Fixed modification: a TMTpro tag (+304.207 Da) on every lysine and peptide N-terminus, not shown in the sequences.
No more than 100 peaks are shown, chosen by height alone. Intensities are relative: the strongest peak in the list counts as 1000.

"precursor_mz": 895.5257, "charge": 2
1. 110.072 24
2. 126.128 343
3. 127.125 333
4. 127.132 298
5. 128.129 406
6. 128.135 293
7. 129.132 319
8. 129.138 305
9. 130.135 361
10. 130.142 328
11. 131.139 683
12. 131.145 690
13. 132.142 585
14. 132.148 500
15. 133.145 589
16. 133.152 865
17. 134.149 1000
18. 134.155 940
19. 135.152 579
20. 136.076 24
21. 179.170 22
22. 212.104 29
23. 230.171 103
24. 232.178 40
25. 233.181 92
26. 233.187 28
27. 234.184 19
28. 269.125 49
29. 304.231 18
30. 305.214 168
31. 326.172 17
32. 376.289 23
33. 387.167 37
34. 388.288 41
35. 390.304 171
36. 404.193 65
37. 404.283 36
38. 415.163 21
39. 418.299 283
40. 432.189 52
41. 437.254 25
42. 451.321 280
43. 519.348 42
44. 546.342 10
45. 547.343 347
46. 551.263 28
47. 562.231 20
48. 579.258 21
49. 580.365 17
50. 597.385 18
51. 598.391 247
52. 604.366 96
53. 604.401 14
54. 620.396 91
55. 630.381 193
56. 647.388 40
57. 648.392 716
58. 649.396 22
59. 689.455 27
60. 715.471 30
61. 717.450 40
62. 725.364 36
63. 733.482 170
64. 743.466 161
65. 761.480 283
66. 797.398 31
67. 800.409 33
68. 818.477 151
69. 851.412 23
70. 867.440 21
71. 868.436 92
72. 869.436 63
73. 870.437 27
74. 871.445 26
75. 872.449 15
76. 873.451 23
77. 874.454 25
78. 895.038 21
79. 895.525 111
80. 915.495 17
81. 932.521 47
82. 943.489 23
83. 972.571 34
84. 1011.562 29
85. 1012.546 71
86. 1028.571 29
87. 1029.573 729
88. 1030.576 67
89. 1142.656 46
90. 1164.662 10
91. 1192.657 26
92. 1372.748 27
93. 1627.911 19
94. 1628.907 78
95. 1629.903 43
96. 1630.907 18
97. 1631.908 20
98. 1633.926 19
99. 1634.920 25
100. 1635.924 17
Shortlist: {"IETIPNGYFK": 0.99}
Elemental formula: C72[13C]14H134N14[15N]4O22; Precursor neutral mass: 1789.037 Da
Fragment assignments:
451.32 → y1
598.39 → y2
818.48 → y4
932.52 → y5
1142.66 → y7
1372.75 → y9
418.30 → b1
547.34 → b2
648.39 → b3
761.48 → b4
972.57 → b6
1192.66 → b8
915.50 → y5-NH3
1012.55 → y6-NH3
630.38 → b3-H2O
743.47 → b4-H2O
390.30 → a1
519.35 → a2
620.40 → a3
733.48 → a4
1164.66 → a8
895.53 → p++
212.10 → int PN
269.13 → int PNG
432.19 → int PNGY
579.26 → int PNGYF
136.08 → immonium Y
305.21 → tag ion
126.13 → reporter ion
127.13 → reporter ion
127.13 → reporter ion
128.13 → reporter ion
128.14 → reporter ion
129.13 → reporter ion
129.14 → reporter ion
130.14 → reporter ion
130.14 → reporter ion
131.14 → reporter ion
131.15 → reporter ion
132.14 → reporter ion
132.15 → reporter ion
133.15 → reporter ion
133.15 → reporter ion
134.15 → reporter ion
134.16 → reporter ion
135.15 → reporter ion
649.40 → b3 M+1

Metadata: Sample from Mus musculus. The study examines how protein solubility (the insoluble proteome) changes in mouse white adipose tissue with aging. Soluble and insoluble tissue fractions were labeled with 18-plex TMT, pooled into one mix, and analyzed as a series of basic pH reverse phase fractions. Tissue fractions run on short SDS gels, in-gel trypsin digestion, 18-plex TMT labeling, pooling, basic pH reverse phase fractionation; nano C18 90 min gradient, Q Exactive HF data-dependent HCD MS/MS. The sample: run type: fraction series; material: white adipose tissue; fraction: basic pH reverse phase fraction 40. The protease used was trypsin. The spectra come from Q Exactive HF, and fragmentation was by HCD.